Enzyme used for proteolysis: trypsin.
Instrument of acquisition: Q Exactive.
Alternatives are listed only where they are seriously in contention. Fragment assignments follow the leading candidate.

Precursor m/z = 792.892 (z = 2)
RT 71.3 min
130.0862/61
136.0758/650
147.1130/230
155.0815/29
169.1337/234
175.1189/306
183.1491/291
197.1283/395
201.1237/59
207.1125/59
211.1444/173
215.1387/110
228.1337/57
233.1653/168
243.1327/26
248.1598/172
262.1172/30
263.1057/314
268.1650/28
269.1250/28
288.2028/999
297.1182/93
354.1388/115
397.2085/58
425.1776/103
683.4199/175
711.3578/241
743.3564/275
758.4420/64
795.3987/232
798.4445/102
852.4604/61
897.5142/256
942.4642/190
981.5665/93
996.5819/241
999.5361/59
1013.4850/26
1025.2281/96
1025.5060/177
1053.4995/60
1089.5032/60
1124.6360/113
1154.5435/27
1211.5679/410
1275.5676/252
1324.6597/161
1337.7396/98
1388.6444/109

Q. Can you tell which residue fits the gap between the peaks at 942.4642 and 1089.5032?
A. Here the gap is 147.0390, a match for methionine (M) with oxidation with its residue mass of 147.0354.

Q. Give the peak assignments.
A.
* 288.2028 = y2
* 136.0758 = immonium Y
* 1211.5679 = y11-CH4SO
* 197.1283 = b2
* 175.1189 = y1
* 183.1491 = internal-PL-CO
* 743.3564 = y13²⁺
* 1275.5676 = y11
* 711.3578 = y13-CH4SO²⁺
* 169.1337 = a2
* 795.3987 = y7
* 942.4642 = y8
* 1025.5060 = y9-CH4SO
* 211.1444 = internal-PL
* 1324.6597 = y12-CH4SO
* 1388.6444 = y12
* 1089.5032 = y9
* 397.2085 = internal-PLGE
* 268.1650 = internal-PLG
* 1154.5435 = y10-CH4SO

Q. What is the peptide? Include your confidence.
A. VPLGEM[+15.9949]FGYATDLR (secure)

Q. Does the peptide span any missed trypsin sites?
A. There are none.

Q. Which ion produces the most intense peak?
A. The peak at m/z 288.2028 is assigned to y2, which represents the last 2 residues (LR), charge 1+.

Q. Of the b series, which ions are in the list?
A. b2.